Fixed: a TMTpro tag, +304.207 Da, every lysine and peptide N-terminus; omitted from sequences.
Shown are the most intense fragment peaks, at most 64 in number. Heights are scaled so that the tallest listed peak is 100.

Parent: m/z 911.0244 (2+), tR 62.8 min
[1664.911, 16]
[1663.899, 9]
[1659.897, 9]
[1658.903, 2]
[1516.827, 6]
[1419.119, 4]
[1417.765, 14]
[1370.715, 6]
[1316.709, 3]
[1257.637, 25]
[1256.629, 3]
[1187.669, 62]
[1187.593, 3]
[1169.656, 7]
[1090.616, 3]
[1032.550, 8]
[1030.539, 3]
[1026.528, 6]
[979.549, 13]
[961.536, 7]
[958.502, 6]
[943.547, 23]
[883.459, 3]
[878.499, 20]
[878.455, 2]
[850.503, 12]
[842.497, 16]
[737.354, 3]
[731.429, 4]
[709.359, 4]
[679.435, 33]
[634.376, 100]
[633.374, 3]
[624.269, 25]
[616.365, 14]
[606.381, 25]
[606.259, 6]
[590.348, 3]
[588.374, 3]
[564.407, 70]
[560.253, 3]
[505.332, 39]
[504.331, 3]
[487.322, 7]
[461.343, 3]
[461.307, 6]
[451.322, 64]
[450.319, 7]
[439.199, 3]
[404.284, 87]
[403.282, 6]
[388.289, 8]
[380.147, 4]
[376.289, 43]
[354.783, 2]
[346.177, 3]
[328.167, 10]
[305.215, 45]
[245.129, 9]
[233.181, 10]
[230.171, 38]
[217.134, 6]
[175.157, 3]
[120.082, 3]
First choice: VTEPFTYDLK
Confidence: firm, 99%
Other contenders: n/a
Calculated monoisotopic mass: 1820.0217 Da | Matched intensity: 81% | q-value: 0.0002 | Protein: Interferon-activable protein 204 (Ifi204, P0DOV2) | Location: 440-449 | Organism: Mus musculus | Precursor neutral mass: 1820.034 Da
What each peak is: imm(F) at 120.082, internal PF-CO at 217.134, internal PF at 245.129, whole tag at 305.215, internal PFT-H2O at 328.167, internal PFT at 346.177, a1 at 376.289, internal TYD at 380.147, b1 at 404.284, y1 at 451.322, b2-H2O at 487.322, b2 at 505.332, y2 at 564.407, a3 at 606.381, b3-H2O at 616.365, internal PFTYD at 624.269, b3 at 634.376, y3 at 679.435, b4 at 731.429, internal PFTYDL at 737.354, y4 at 842.497, a5 at 850.503, b5 at 878.499, y5 at 943.547, b6-H2O at 961.536, b6 at 979.549, y6 at 1090.616, y7-H2O at 1169.656, y7 at 1187.669, b8 at 1257.637, y8 at 1316.709, b9 at 1370.715, y9 at 1417.765

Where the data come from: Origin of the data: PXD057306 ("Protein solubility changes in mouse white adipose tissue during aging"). The material is from Mus musculus. Sample conditions: run type: fraction series; material: white adipose tissue; fraction: basic pH reverse phase fraction 34. Digestion: trypsin. The spectra come from Q Exactive HF, and fragmentation was by HCD.